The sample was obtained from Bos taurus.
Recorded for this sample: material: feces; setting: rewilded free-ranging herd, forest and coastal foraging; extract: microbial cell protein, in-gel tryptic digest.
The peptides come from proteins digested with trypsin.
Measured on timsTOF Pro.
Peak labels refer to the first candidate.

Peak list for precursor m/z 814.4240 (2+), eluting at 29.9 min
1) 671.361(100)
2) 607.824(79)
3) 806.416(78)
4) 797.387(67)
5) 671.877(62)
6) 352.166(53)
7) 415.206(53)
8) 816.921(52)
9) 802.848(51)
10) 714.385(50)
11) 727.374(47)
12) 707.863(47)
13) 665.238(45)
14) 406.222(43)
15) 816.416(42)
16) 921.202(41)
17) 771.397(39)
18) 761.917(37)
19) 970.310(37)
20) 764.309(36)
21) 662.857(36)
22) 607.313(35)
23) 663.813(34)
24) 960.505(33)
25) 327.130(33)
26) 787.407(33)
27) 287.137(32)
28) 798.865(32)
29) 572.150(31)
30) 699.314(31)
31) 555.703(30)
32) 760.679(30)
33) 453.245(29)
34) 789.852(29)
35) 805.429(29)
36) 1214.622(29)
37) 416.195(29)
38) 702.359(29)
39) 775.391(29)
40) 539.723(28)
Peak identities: 960.505 (y8), 671.361 (y12²⁺), 287.137 (b4), 662.857 (y12-NH3²⁺), 805.429 (parent-H2O²⁺)
Assignment: ASGAQPGVSTVQEQLR
Confidence: 0.60
Neutral mass: 1626.833 Da